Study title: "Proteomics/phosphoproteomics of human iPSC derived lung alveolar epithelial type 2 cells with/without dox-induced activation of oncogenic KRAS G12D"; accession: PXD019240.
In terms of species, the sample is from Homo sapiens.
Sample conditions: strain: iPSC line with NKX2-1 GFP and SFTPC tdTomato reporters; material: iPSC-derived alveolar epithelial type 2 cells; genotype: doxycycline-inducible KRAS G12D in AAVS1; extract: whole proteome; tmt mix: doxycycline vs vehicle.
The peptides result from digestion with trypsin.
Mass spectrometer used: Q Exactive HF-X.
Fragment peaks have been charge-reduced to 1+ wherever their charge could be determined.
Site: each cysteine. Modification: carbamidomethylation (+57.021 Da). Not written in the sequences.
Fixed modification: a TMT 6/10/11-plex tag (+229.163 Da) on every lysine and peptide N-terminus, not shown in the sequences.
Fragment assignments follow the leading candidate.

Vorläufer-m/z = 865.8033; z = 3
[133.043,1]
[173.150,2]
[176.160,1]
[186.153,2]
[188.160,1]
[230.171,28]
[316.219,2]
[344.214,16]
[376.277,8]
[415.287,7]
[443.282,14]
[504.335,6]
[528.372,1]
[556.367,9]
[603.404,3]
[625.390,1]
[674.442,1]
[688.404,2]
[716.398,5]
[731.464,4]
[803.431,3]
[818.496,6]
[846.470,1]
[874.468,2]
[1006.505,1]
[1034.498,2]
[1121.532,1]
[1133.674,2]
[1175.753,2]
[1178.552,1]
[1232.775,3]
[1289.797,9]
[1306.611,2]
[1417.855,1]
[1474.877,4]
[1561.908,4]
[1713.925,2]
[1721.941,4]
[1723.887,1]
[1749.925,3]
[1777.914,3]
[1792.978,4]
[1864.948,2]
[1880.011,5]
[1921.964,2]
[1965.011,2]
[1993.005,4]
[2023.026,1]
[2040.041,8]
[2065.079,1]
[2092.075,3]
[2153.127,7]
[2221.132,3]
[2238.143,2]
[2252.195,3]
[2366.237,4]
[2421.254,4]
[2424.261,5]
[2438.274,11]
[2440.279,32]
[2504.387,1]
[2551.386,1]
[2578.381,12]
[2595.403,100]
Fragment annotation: y(1) +K at 376.277, y(2) +Q at 504.335, y(3) +V at 603.404, y(4) +A at 674.442, y(5) +G at 731.464, y(6) +S at 818.496, y(7) +K at 1175.753, y(8) +G at 1232.775, y(9) +G at 1289.797, y(10) +Q at 1417.855, y(11) +G at 1474.877, y(12) +S at 1561.908, y(13) +C at 1721.941, y(14) +A at 1792.978, y(15) +S at 1880.011, y(16) +C at 2040.041, y(17) +L at 2153.127, y(18) +V at 2252.195, b(1) +N at 344.214, b(2) +V at 443.282, b(3) +L at 556.367, b(4) +C at 716.398, b(5) +S at 803.431, b(6) +A at 874.468, b(7) +C at 1034.498, b(8) +S at 1121.532, b(9) +G at 1178.552, b(10) +Q at 1306.611, b(13) +GGK at 1777.914, b(14) +S at 1864.948, b(15) +G at 1921.964, b(16) +A at 1993.005, b(17) +V at 2092.075, y(16)-17 at 2023.026, a(1) at 316.219, a(2) at 415.287, a(3) at 528.372, a(4) at 688.404, a(6) at 846.470, a(7) at 1006.505, a(13) at 1749.925, a(16) at 1965.011, precursor at 2595.403, imm. C(cam) at 133.043, whole tag at 230.171
Interpretation: NVLCSACSGQGGKSGAVQK, secure
Modified residues: only the fixed ones; Calculated monoisotopic mass: 2594.3877 Da; Mass error: +0.1 ppm; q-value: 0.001; Source protein: DnaJ homolog subfamily A member 2 (DNAJA2, O60884); Observed mass: 2594.388 Da; Order taken from the database: none